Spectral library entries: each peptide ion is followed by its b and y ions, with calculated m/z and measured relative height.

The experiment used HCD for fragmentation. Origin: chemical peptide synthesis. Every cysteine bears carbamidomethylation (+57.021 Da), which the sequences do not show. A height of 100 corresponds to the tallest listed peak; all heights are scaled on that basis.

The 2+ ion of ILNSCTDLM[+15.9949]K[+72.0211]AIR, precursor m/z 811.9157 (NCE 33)
1035.550,100.0 = y8+
227.175,91.3 = b2+
175.119,69.0 = y1+
934.503,64.6 = y7+
359.240,41.7 = y3+
559.356,39.5 = y4+
706.392,35.4 = y5+
288.203,34.6 = y2+
819.476,34.4 = y6+
341.218,31.7 = b3+
410.241,15.8 = y6++
428.250,13.2 = b4+

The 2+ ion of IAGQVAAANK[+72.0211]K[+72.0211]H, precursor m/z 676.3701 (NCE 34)
883.463,100.0 = y7+
356.193,58.9 = y2+
812.426,52.0 = y6+
185.128,43.2 = b2+
741.389,40.6 = y5+
982.532,39.3 = y8+
370.208,28.2 = b4+
670.352,24.2 = y4+
156.077,16.4 = y1+
556.309,16.4 = y3+
1167.612,16.3 = y10+
242.150,13.1 = b3+
1238.649,6.4 = y11+
469.277,6.1 = b5+
540.314,2.4 = b6+
491.769,1.6 = y8++

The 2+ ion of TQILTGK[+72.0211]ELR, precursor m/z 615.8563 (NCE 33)
230.114,100.0 = b2+
1001.599,90.6 = y8+
888.515,88.0 = y7+
775.431,68.2 = y6+
674.383,30.3 = y5+
343.198,22.0 = b3+
175.119,22.0 = y1+
288.203,8.9 = y2+
617.362,6.8 = y4+
417.246,3.7 = y3+
456.282,2.0 = b4+
388.219,1.5 = y6++

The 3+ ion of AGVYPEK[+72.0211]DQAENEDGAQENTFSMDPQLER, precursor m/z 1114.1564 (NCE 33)
642.357,100.0 = y5+
975.456,20.9 = y8+
228.134,16.7 = b3+
175.119,12.9 = y1+
1122.525,11.8 = y9+
1223.573,9.3 = y10+
757.384,8.9 = y6+
888.424,7.6 = y7+
1337.615,6.9 = y11+
304.162,6.8 = y2+
417.246,4.8 = y3+
391.198,4.0 = b4+
1466.658,3.3 = y12+
817.409,3.1 = b7+
1260.574,2.4 = b11+
129.066,2.0 = b2+

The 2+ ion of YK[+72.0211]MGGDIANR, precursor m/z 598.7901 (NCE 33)
833.393,100.0 = y8+
702.353,47.7 = y7+
364.187,25.9 = b2+
473.283,19.7 = y4+
1033.510,7.4 = y9+
645.331,5.6 = y6+
175.119,5.2 = y1+
360.199,4.1 = y3+
495.227,2.8 = b3+
588.310,2.1 = y5+
517.258,1.9 = y9++
289.162,1.7 = y2+
724.297,0.2 = b6+

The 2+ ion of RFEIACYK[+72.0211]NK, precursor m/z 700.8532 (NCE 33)
261.156,100.0 = y2+
147.113,69.0 = y1+
617.341,59.9 = b5+
461.272,50.1 = y3+
433.219,40.9 = b3+
546.303,36.5 = b4+
624.335,13.9 = y4+

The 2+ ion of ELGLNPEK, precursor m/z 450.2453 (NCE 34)
373.208,100.0 = y3+
657.357,63.6 = y6+
487.251,40.4 = y4+
147.113,27.6 = y1+
276.155,10.2 = y2+
600.335,4.9 = y5+
243.134,3.1 = b2+
244.129,2.7 = y4++
770.441,2.0 = y7+
300.155,1.3 = b3+

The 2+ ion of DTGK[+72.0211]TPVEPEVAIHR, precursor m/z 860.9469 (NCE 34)
1146.627,100.0 = y10+
821.463,47.6 = y7+
1247.674,23.6 = y11+
950.505,17.0 = y8+
474.219,11.8 = b4+
575.267,10.5 = b5+
175.119,8.0 = y1+
312.178,6.5 = y2+
217.082,6.3 = b2+
496.299,5.7 = y4+
1049.574,5.2 = y9+
595.367,5.0 = y5+
573.817,4.5 = y10++
425.262,3.0 = y3+
624.341,2.9 = y11++
724.399,1.3 = y12++
724.410,1.3 = y6+
411.235,1.2 = y7++
771.388,1.0 = b7+
900.431,0.9 = b8+
803.433,0.8 = y14++
274.103,0.5 = b3+